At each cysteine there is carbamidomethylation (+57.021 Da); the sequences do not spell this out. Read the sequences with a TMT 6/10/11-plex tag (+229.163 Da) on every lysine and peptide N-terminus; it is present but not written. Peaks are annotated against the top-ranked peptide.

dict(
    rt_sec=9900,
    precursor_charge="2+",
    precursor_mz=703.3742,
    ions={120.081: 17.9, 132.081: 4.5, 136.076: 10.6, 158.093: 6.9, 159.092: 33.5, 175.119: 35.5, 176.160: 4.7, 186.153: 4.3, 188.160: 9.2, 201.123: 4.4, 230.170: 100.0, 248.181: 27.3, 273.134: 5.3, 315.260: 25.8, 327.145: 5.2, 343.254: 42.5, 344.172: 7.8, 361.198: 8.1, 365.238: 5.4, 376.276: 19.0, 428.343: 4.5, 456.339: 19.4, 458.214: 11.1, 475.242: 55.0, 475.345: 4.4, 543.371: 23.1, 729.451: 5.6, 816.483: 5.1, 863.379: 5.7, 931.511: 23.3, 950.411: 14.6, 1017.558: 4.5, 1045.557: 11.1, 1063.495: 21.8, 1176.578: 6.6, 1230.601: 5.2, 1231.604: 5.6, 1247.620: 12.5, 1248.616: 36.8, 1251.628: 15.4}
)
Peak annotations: 175.119 is y1, 361.198 is y2, 475.242 is y3, 863.379 is y6, 950.411 is y7, 1063.495 is y8, 343.254 is b1, 456.339 is b2, 543.371 is b3, 729.451 is b4, 816.483 is b5, 931.511 is b6, 1045.557 is b7, 158.093 is y1-NH3, 344.172 is y2-NH3, 458.214 is y3-NH3, 315.260 is a1, 428.343 is a2, 1017.558 is a7, 201.123 is LS internal, 159.092 is imm. W, 230.170 is intact tag
Matches:
1) LLSWSDNWR (very high)
Mods: only the fixed ones
Molecular formula: C62[13C]4H97N16[15N]O17
Monoisotopic mass: 1404.7353 Da
Precursor mass error: -1.0 ppm
Intensity explained: 70%
Bond coverage: 8 of 8
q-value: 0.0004
Protein: 5'(3')-deoxyribonucleotidase, cytosolic type (NT5C, Q8TCD5)
Protein positions: 180-188
Organism: Homo sapiens
Residues the ladder does not order: none

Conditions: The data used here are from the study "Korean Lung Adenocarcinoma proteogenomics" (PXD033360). Sample from Homo sapiens. Experimental condition: material: lung tissue; clinical group: never-smoker lung adenocarcinoma without EGFR or ALK alteration; extract: tryptic peptides, high-pH reversed-phase fraction, global proteome; fraction: 22. Peptides were produced with trypsin as the protease. Mass spectrometer: Q Exactive. Fragmentation method: HCD.